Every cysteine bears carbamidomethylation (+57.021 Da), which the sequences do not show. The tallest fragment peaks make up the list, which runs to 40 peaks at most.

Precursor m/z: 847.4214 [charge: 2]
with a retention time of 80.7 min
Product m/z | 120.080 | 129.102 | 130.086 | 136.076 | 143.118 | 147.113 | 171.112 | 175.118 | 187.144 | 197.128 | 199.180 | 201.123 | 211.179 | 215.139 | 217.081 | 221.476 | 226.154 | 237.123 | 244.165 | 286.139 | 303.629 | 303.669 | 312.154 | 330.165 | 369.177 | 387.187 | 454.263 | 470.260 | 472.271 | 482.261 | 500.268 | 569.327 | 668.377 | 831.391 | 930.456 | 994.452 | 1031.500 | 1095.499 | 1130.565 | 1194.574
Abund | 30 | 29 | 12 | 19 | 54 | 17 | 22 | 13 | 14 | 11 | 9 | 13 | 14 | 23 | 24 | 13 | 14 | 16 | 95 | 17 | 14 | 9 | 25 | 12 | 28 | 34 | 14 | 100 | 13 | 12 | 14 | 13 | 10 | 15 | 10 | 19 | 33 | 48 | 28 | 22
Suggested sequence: GIN[Deamidated]TLVTYDM[Oxidation]VPEPK
Conf.: secure, 99%
PTMs: deamidation on N3 and oxidation on M10
Mass error: +0.1 ppm
Explained intensity: 83%
Bond coverage: 11 of 14
Source protein: Cytochrome c oxidase subunit 5A, mitochondrial (COX5A, P20674)
Position in protein: 73-87
Species: Homo sapiens
Ion assignments: y1 (147.113), y2 (244.165), y4 (470.260), y5 (569.327), y7 (831.391), y8 (994.452), y9 (1095.499), y10 (1194.574), b2 (171.112), b3 (286.139), b4 (387.187), b5 (500.268), y1-H2O (129.102), y1-NH3 (130.086), y2-H2O (226.154), y8-CH4SO (930.456), y9-CH4SO (1031.500), y10-CH4SO (1130.565), b4-H2O (369.177), b5-H2O (482.261), a2 (143.118), TL-CO internal (187.144), VP internal (197.128), VT internal (201.123), TL internal (215.139), N[Deamidated]T internal (217.081), IN[Deamidated]T-H2O internal (312.154), IN[Deamidated]T internal (330.165), Imm-Y (136.076)

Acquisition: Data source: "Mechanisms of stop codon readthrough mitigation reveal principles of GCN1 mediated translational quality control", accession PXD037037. The study covers Caenorhabditis elegans and Homo sapiens. Digested with trypsin. Recorded with HCD fragmentation (instrument: Q Exactive HF).